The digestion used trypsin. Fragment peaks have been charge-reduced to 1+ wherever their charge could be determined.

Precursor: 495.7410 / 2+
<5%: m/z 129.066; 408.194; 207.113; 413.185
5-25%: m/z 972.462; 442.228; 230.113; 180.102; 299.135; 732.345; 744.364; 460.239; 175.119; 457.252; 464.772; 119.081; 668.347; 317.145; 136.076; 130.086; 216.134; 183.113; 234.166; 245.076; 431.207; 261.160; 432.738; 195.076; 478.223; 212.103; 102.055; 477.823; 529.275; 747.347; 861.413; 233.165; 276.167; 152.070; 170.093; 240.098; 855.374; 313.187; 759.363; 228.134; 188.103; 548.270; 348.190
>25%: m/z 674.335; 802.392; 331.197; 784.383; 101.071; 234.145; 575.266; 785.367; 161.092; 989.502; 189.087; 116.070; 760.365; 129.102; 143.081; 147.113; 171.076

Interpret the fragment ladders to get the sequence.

The precursor m/z of 495.7410 at charge 2+ translates to a neutral mass of 989.467 Da.

y series, C-terminal residue first, counted from water plus a proton (19.018):
y1 147.113: +128.095 = K
y2 234.145: +87.032 = S
y3 331.197: +97.052 = P
y4 460.239: +129.042 = E
y5 575.266: +115.027 = D
y6 674.335: +99.069 = V
y7 802.392: +128.057 = Q
Final y -> MH+: 188.08 = a mass that would fit S + T

b ions: N-terminus first, starting mass one proton (1.007):
b2 189.087: +188.080 = a mass that would fit G + M, or S + T
b3 317.145: +128.058 = Q

Partial sequence: [188.080]QVDEPSK.

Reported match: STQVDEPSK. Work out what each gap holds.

188.080 = ST (calculated 188.080)
The whole peptide comes to 989.467 Da, against 989.467 measured.

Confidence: firm
Peak annotations:
Imm-Q 101.071
Imm-E 102.055
y_1-H2O 129.102
y_1-NH3 130.086
y_1 147.113
a_2 161.092
b_2-H2O 171.076
b_2 189.087
int. TQ-H2O 212.103
y_2-H2O 216.134
int. QV 228.134
int. TQ 230.113
y_2 234.145
int. DE 245.076
b_3-H2O 299.135
y_3-H2O 313.187
b_3 317.145
y_3 331.197
y_4-H2O 442.228
y_4 460.239
y_5 575.266
y_6 674.335
y_7-H2O 784.383
y_7-NH3 785.367
y_7 802.392